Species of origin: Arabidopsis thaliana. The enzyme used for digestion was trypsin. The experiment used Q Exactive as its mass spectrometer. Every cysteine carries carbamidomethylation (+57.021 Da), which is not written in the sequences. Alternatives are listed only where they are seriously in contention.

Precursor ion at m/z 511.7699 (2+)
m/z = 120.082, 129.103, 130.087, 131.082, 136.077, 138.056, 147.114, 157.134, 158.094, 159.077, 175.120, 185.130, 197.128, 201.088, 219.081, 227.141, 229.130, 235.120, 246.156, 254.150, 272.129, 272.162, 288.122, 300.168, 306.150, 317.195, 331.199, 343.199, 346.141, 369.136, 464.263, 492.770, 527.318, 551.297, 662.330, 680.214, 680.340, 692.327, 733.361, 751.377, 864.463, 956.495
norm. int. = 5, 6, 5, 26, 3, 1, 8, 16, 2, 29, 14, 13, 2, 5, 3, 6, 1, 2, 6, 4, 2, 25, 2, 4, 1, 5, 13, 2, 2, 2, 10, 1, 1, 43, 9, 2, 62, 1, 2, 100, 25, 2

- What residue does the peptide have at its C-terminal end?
  Arginine (R)

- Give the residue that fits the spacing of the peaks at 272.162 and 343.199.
  For a gap of 71.037, the match is alanine (A), with residue mass 71.037.

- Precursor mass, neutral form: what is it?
  It comes to 1021.525 Da, via (m/z − 1.00728) × 2.

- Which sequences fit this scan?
  * SALAESFAAR 0.99

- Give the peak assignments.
  immonium F at 120.082 | a2 at 131.082 | internal-AL-CO at 157.134 | y1-NH3 at 158.094 | b2 at 159.077 | y1 at 175.120 | internal-AL at 185.130 | internal-AE at 201.088 | y2-NH3 at 229.130 | y2 at 246.156 | b3-H2O at 254.150 | b3 at 272.162 | internal-AES at 288.122 | y3-NH3 at 300.168 | y3 at 317.195 | b4 at 343.199 | y4 at 464.263 | y5 at 551.297 | y6-H2O at 662.330 | y6 at 680.340 | y7-H2O at 733.361 | y7 at 751.377 | y8 at 864.463

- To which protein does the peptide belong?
  2-hydroxyacyl-CoA lyase (HACL, Q9LF46), residues 539 to 548 (not unique: other genes encoding it, 2).